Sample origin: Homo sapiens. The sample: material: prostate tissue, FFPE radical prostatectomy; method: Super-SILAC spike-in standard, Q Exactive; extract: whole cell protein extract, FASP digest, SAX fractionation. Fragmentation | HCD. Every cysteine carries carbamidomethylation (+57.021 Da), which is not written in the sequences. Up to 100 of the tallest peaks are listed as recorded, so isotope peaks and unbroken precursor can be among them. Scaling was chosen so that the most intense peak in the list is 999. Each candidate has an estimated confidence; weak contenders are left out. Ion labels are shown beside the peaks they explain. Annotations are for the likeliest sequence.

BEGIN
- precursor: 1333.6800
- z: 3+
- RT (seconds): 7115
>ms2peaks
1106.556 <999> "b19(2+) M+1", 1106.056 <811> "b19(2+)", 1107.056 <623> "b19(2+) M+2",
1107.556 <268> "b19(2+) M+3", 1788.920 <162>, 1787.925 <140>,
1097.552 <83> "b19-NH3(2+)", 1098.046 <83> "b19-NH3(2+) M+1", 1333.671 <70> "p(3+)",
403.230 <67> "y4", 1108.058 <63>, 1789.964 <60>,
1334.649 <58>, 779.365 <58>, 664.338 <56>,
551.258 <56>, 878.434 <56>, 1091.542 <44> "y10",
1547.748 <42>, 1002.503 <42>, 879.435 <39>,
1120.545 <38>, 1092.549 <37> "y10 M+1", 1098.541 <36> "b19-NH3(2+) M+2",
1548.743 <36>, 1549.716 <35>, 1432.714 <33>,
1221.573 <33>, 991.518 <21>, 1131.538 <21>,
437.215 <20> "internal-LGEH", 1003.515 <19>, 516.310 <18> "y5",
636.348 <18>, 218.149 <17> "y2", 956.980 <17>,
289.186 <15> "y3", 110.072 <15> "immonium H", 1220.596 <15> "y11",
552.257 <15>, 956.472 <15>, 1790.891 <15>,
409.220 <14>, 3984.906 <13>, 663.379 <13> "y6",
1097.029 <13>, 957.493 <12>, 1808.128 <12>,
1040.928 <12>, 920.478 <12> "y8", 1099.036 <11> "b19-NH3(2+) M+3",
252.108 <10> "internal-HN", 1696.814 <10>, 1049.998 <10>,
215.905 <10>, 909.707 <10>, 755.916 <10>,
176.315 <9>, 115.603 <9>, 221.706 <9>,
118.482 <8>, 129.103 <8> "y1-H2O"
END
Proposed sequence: [Acetyl]-VVSAGHCYKPHIQVRLGEHNIEVLEGNEQFINAAK
Assignment confidence: fairly high
Modifications: acetylation on the N-terminus; Chemical formula: C176H276N52O53S; Monoisotopic mass: 3998.0221 Da; Error: -1.0 ppm; Intensity explained: 71%; Backbone bonds with an ion: 9 of 34; Order not shown by the fragments: V1-H19, N20-L24, G26-N27, E28-Q29, A34-K35